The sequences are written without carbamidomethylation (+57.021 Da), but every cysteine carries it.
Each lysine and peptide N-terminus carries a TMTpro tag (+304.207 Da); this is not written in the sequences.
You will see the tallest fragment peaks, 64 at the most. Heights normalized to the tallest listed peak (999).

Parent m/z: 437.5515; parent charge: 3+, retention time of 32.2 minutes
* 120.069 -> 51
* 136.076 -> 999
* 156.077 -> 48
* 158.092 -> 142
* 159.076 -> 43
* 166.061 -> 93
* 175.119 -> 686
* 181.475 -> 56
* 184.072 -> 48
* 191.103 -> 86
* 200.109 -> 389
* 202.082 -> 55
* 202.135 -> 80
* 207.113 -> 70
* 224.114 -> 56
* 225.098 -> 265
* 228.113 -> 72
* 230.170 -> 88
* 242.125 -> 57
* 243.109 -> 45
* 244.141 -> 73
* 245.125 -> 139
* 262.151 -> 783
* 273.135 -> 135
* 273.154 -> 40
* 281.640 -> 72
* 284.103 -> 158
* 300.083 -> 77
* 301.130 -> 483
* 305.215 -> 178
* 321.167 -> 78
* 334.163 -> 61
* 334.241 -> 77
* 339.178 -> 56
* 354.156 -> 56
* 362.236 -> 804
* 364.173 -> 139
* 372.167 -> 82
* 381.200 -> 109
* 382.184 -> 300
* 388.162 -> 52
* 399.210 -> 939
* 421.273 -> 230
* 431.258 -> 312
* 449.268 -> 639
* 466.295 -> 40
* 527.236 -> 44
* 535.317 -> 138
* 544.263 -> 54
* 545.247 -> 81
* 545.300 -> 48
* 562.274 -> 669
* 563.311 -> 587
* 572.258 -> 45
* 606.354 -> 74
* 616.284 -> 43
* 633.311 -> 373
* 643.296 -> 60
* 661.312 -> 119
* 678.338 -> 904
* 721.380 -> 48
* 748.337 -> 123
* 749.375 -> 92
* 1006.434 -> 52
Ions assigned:
175.12,y1 +R
262.15,y2 +S
399.21,y3 +H
200.11,y3²⁺
562.27,y4 +Y
281.64,y4²⁺
633.31,y5 +A
748.34,y6 +D
362.24,b1 +G
449.27,b2 +S
563.31,b3 +N
678.34,b4 +D
749.38,b5 +A
158.09,y1-NH3
244.14,y2-H2O
245.13,y2-NH3
381.20,y3-H2O
382.18,y3-NH3
191.10,y3-H2O²⁺
544.26,y4-H2O
545.25,y4-NH3
616.28,y5-NH3
431.26,b2-H2O
545.30,b3-H2O
661.31,b4-NH3
334.24,a1
421.27,a2
535.32,a3
721.38,a5
184.07,int SN-H2O
202.08,int SN
225.10,int HS
273.14,int YH-CO
301.13,int YH
372.17,int AYH
388.16,int YHS
136.08,Imm-Y
305.22,tag ion
What it could be:
- GSNDAYHSR: near certain
Modifications: only the fixed ones | Share of listed intensity explained: 87% | Taxon: Mus musculus | Order taken from the database: none

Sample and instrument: The study's record names Homo sapiens and Mus musculus. Conditions of this sample: run type: fraction series; material: hippocampus; tmt channels: wild type and Crbn knockout mice (4 each); fraction: 10. The enzyme used for digestion was trypsin. MS instrument: Orbitrap Eclipse | fragmentation: HCD.